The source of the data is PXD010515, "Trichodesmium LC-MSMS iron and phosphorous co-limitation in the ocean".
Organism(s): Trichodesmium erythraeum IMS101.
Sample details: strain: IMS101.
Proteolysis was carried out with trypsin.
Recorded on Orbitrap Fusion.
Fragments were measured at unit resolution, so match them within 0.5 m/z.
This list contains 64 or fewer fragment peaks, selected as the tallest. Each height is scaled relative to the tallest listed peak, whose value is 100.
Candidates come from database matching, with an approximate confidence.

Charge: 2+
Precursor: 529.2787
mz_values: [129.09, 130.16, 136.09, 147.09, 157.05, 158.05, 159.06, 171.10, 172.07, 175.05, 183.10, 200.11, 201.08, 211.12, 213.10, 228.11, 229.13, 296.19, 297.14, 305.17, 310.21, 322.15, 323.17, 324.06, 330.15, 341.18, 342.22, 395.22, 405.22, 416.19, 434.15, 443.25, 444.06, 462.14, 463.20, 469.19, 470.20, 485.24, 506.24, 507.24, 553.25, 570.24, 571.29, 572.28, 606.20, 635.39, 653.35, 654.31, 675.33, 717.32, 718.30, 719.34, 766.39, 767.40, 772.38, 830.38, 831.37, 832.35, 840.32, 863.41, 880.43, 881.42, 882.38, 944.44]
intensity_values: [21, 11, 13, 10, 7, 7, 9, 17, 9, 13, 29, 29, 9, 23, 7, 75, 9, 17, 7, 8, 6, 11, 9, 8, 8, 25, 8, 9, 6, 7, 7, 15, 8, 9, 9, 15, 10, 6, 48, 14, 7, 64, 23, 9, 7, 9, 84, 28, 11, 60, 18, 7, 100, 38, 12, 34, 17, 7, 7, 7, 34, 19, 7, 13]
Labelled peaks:
y1	175.05
y2	322.15
y3	469.19
y4	570.24
y5	717.32
y6	830.38
y6++	416.19
y7	944.44
b2	228.11
b3	341.18
y1-H2O	157.05
y2-NH3	305.17
y4-NH3	553.25
b2-NH3	211.12
a2	200.11
y6 isotope	831.37
Peptide call: LNLFTM[Oxidation]FR - very strong
Modifications: oxidation on M6 | Elemental formula: C49H76N12O12S | Mass error: +0.2 ppm | Explained intensity: 34% | Backbone bonds with an ion: 7 of 7 | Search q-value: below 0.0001 | Protein match: PUCC protein (Tery_0459, Q119A7) | Protein positions: 23-30 | Protein's organism: Trichodesmium erythraeum | Residues the ladder does not order: none